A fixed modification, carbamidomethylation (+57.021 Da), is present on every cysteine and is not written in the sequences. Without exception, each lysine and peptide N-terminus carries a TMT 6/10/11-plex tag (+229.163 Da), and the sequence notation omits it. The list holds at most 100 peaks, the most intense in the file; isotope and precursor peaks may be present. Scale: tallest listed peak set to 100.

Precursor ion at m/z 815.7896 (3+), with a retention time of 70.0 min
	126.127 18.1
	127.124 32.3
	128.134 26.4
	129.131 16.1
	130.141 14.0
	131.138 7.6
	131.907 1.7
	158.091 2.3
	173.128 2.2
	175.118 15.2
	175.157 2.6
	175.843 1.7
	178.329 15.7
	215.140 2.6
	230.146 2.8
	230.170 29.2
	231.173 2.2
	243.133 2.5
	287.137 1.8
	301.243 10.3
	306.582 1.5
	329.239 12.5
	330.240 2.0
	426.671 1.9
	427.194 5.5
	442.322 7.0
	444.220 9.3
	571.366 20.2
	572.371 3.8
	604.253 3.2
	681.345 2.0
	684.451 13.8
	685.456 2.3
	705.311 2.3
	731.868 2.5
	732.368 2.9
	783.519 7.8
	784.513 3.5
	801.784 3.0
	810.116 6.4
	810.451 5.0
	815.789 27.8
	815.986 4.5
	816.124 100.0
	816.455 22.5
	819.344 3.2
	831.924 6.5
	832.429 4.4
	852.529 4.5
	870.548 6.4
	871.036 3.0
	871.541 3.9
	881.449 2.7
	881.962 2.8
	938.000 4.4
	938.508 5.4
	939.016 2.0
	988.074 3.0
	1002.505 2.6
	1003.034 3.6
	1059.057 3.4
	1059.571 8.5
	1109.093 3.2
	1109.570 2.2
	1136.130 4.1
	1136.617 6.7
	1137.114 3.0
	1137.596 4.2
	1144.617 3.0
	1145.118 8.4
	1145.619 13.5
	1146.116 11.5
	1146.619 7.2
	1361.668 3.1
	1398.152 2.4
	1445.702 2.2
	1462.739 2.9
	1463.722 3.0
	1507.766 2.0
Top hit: VLELVSITANKNTCPGDR [99%]
Mods: only the fixed ones
Calculated mass: 2444.3463 Da
Bond coverage: 13 of 17
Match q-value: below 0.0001
Taxon: Homo sapiens
Precursor neutral mass: 2444.347 Da
Peak identities: reporter (127.12), cleaved tag (230.17), precursor 3+ (815.79), reporter (128.13), b_3 (571.37), reporter (126.13), reporter (129.13), y_1 (175.12), reporter (130.14), b_4 (684.45), b_1 (329.24), a_1 (301.24), y_4 (444.22), b_5 (783.52), reporter (131.14), b_2 (442.32), y_13 2+ (831.92), precursor-NH3 3+ (810.12), b_6 (870.55), y_4-NH3 (427.19), y_15 2+ isotope (938.51), precursor-NH3 3+ isotope (810.45), b_6-H2O (852.53), y_13 2+ isotope (832.43), y_15 2+ (938.00), b_17 2+ (1136.13), b_12 2+ isotope (871.54), b_3 isotope (572.37), y_17 2+ (1059.06), y_5 (604.25), y_7 (819.34), y_10 (1361.67), b_12 2+ (871.04), y_11 2+ isotope (732.37), y_11 (1462.74), y_14 2+ (881.45), int(IT) (215.14), y_11 2+ (731.87), int(LE) (243.13), y_1-NH3 (158.09), b_4 isotope (685.46), cleaved tag isotope (231.17), y_11-NH3 (1445.70), y_15 2+ 2nd isotope (939.02), b_1 isotope (330.24), y_10 2+ (681.35), int(TAN) (287.14)

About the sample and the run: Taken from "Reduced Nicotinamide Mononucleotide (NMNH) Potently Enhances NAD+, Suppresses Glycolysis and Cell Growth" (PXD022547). Derived from Homo sapiens. Digested with trypsin. MS instrument: Orbitrap Fusion Lumos | fragmentation: HCD.